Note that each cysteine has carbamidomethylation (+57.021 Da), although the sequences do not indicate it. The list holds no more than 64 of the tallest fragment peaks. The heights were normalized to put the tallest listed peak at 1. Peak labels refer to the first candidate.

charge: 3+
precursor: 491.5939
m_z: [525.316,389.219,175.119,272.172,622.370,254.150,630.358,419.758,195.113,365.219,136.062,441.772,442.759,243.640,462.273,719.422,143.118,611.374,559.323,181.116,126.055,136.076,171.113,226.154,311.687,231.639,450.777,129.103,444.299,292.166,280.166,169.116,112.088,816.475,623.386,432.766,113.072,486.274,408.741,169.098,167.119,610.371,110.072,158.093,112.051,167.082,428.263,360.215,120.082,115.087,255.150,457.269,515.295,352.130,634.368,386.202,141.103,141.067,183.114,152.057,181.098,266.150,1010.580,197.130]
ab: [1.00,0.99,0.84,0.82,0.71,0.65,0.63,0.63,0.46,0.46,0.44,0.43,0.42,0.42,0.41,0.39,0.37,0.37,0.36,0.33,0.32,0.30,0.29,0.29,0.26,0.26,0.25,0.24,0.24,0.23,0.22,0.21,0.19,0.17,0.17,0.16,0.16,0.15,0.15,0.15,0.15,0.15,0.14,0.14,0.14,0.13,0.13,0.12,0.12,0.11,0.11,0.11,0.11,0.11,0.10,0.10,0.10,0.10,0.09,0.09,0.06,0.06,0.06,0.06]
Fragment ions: 175.119 [y1 +R]; 171.113 [b2 +VA]; 365.219 [b4 +PP]; 462.273 [b5 +P]; 559.323 [b6 +P]; 158.093 [y1-17]; 428.263 [y4-98]; 525.316 [y5-98]; 622.370 [y6-98]; 311.687 [y6-98^2]; 719.422 [y7-98]; 360.215 [y7-98^2]; 816.475 [y8-98]; 408.741 [y8-98^2]; 457.269 [y9-98^2]; 1010.580 [y10-98]; 143.118 [a2]; 266.150 [int(APP)]; 292.166 [int(PPP)]; 352.130 [int(ALS(ph))]; 389.219 [int(PPPP)]; 486.274 [int(PPPPP)]; 112.088 [imm(R-17)]
Possible identities:
1. VAPPPPPPPPALS(ph)R (very high, 99%)
Monoisotopic mass: 1471.7589 Da | Explained intensity: 43% | Backbone bonds with an ion: 5 of 13 | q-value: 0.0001 | Protein: Serine/threonine-protein kinase ste20 (stk-4, Q7RZD3) | Organism: Neurospora crassa | Measured neutral mass: 1471.760 Da | Order not shown by the fragments: V1-A2, P7-S13

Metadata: Species of origin: Neurospora crassa. Sample conditions: strain: FGSC 2489; genotype: wild type; medium: Vogel's salts, pre-grown on 2% sucrose; treatment: cellobiose; dose: 0.5%; time: 2 minute; extract: IMAC phosphopeptide enrichment. The proteins were cleaved with trypsin. Acquisition instrument: Q Exactive.